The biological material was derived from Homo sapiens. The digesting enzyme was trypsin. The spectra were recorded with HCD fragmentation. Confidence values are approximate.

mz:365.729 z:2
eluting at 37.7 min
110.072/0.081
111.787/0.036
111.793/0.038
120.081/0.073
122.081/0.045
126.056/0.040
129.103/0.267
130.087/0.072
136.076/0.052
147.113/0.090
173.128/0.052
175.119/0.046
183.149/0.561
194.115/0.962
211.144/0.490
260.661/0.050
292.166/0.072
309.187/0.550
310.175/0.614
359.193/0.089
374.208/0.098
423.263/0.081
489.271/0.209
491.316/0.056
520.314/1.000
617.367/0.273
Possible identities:
* LPPLYK [75%]
* LPPIYK [20%]
The sequence fits with Ile and with Leu.
Observed mass: 729.443 Da
Peak identities under the best match:
y4: 520.314
y2: 310.175
a2: 183.149
y5²⁺: 309.187
b2: 211.144
y5: 617.367
y1-H2O: 129.103
int(PLY): 374.208
y1: 147.113
y3: 423.263
y1-NH3: 130.087
y2-H2O: 292.166
imm(Y): 136.076
y4²⁺: 260.661